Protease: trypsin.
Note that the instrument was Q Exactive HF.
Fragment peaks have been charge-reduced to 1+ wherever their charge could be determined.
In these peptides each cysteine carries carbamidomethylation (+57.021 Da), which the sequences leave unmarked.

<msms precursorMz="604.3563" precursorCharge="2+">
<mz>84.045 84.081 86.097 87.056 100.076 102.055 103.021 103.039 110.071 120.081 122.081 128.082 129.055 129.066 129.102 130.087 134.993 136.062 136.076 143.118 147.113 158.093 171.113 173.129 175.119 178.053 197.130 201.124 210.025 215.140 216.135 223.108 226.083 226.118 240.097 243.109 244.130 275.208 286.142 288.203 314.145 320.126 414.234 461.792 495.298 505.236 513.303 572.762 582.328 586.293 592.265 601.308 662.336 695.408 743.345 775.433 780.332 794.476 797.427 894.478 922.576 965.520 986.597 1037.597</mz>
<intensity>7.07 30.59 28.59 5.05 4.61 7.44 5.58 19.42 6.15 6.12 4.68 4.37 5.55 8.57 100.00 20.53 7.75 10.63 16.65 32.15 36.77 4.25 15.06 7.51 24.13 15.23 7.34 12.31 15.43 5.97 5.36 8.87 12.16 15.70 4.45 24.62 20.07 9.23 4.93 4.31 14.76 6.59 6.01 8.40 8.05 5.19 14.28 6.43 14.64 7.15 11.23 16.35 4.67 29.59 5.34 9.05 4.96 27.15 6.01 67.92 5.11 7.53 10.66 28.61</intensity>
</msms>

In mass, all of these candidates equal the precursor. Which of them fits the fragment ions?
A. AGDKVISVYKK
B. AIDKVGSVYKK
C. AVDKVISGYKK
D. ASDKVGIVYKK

Answer: C

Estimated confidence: 0.99
Peak labels:
| m/z | ion |
|---|---|
| 84.081 | immonium K-NH3 |
| 86.097 | immonium L/I |
| 129.102 | y1-H2O |
| 130.087 | y1-NH3 |
| 136.076 | immonium Y |
| 143.118 | a2 |
| 147.113 | y1 |
| 171.113 | b2 |
| 275.208 | y2 |
| 286.142 | b3 |
| 414.234 | b4 |
| 461.792 | y8++ |
| 495.298 | y4 |
| 513.303 | b5 |
| 582.328 | y5 |
| 695.408 | y6 |
| 794.476 | y7 |
| 922.576 | y8 |
| 1037.597 | y9 |